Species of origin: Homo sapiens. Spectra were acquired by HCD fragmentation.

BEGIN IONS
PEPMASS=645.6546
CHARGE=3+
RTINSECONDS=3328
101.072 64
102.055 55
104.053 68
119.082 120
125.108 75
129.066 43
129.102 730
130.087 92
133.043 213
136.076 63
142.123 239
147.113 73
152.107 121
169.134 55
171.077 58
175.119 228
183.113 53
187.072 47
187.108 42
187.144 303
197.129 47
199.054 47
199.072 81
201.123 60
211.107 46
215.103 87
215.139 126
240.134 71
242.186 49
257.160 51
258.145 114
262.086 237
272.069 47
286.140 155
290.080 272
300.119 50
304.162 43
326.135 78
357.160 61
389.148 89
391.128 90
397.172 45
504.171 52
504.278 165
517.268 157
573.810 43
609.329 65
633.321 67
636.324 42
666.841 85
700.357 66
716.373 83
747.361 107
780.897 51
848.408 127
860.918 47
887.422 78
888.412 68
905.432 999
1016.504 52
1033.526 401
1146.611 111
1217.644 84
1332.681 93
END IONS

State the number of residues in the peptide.
Residue count: 17.

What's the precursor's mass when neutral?
1933.942 Da, i.e. (m/z − 1.00728) × 3.

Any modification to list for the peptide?
Yes: carbamidomethylation on C3.

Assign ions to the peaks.
175.119: y1 +R; 304.162: y2 +E; 504.278: y4 +SL; 633.321: y5 +E; 747.361: y6 +N; 848.408: y7 +T; 905.432: y8 +G; 1033.526: y9 +K; 517.268: y9²⁺; 1146.611: y10 +L; 573.810: y10²⁺; 1217.644: y11 +A; 609.329: y11²⁺; 1332.681: y12 +D; 666.841: y12²⁺; 716.373: y13²⁺ +V; 780.897: y14²⁺ +E; 860.918: y15²⁺ +C[Carbamidomethyl]; 215.139: b2 +LT; 887.422: y8-H2O; 888.412: y8-NH3; 1016.504: y9-NH3; 197.129: b2-H2O; 357.160: b3-H2O; 187.144: a2; 183.113: int SL-H2O; 187.072: int DA; 187.108: int VD-CO; 201.123: int SL; 215.103: int VD; 242.186: int LK; 262.086: int TC[Carbamidomethyl]; 272.069: int C[Carbamidomethyl]E-H2O; 286.140: int VDA; 290.080: int C[Carbamidomethyl]E; 389.148: int C[Carbamidomethyl]EV; 391.128: int TC[Carbamidomethyl]E; 102.055: imm(E); 133.043: imm(C(cam))

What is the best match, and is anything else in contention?
LTC[Carbamidomethyl]EVDALKGTNESLER, 99%

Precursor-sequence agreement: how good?
Theoretical m/z = 645.6544, thus error = +0.2 ppm.

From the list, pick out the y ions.
y1, y2, y4, y5, y6, y7, y8, y9, y10, y11, y12, y13, y14 and y15.

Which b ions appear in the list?
b2.